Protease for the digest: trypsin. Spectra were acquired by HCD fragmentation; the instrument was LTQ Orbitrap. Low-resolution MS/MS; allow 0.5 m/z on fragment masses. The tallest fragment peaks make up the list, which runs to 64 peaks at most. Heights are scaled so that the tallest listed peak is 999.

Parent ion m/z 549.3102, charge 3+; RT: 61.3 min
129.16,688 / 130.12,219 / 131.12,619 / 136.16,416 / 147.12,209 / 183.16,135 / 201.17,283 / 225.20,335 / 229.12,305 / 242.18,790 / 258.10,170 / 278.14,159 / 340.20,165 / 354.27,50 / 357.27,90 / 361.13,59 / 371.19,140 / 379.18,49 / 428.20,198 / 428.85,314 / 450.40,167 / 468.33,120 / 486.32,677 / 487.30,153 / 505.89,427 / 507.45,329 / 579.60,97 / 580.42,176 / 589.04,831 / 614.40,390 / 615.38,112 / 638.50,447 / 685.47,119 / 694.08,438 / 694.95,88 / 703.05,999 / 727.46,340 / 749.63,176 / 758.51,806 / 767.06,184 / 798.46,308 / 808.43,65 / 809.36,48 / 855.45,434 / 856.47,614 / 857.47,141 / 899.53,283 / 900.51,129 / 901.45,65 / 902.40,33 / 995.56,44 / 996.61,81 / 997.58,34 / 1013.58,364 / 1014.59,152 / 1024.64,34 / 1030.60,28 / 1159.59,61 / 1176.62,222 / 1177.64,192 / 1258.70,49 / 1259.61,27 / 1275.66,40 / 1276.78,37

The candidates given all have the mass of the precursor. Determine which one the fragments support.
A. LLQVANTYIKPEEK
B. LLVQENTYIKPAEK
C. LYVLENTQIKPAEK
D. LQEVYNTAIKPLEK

Answer: D
Totals of matched b and y ions: 3 for A, 4 for B, 4 for C and 19 for D.

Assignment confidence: 99%
Ions assigned: 703.05 is y12++; 589.04 is y10++; 242.18 is b2; 129.16 is y1-H2O; 486.32 is y4; 638.50 is y11++; 136.16 is imm(Y); 614.40 is y5; 1013.58 is y9; 727.46 is y6; 507.45 is y9++; 798.46 is y7; 899.53 is y8; 1176.62 is y10; 147.12 is y1; 1177.64 is y10 13C; 767.06 is y13++; 258.10 is y2-H2O; 450.40 is y8++; 487.30 is y4 13C; 1014.59 is y9 13C; 371.19 is b3; 900.51 is y8 13C; 468.33 is y4-H2O; 615.38 is y5 13C; 1159.59 is y10-NH3; 354.27 is b3-NH3; 1258.70 is y11-NH3; 995.56 is y9-H2O; 1275.66 is y11; 1276.78 is y11 13C; 1259.61 is y11-NH3 13C